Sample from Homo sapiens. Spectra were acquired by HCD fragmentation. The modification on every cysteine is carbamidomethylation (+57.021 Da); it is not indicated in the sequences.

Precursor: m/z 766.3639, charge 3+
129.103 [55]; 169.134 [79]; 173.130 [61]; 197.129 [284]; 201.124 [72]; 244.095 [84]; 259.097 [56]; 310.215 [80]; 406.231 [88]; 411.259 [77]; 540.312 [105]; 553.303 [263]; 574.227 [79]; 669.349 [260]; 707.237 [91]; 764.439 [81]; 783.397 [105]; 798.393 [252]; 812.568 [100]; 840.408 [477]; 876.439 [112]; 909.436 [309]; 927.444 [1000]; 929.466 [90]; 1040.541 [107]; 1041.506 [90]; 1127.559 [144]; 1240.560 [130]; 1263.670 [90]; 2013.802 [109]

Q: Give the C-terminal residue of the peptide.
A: K = lysine.

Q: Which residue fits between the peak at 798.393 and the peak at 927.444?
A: The spacing of 129.051 matches glutamate (E), whose residue mass is 129.043.

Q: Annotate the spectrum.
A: 129.103 (y1-H2O), 169.134 (a2), 173.130 (internal SL-CO), 197.129 (b2), 201.124 (internal SL), 244.095 (internal EN), 259.097 (internal EE), 310.215 (b3), 406.231 (y4), 411.259 (b4), 540.312 (b5), 553.303 (y5), 669.349 (b6), 783.397 (y7), 798.393 (b7), 840.408 (y8), 909.436 (b8-H2O), 927.444 (b8), 1040.541 (y10), 1127.559 (y11)

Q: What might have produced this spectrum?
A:
1) PVITEEEENESLSGTEFTASK | confident, 99%

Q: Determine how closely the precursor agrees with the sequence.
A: Calculation gives m/z 766.3604, hence an error of +4.5 ppm.

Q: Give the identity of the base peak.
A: m/z: 927.444 | Ion: b8 | Description: the first 8 residues (PVITEEEE), charge 1+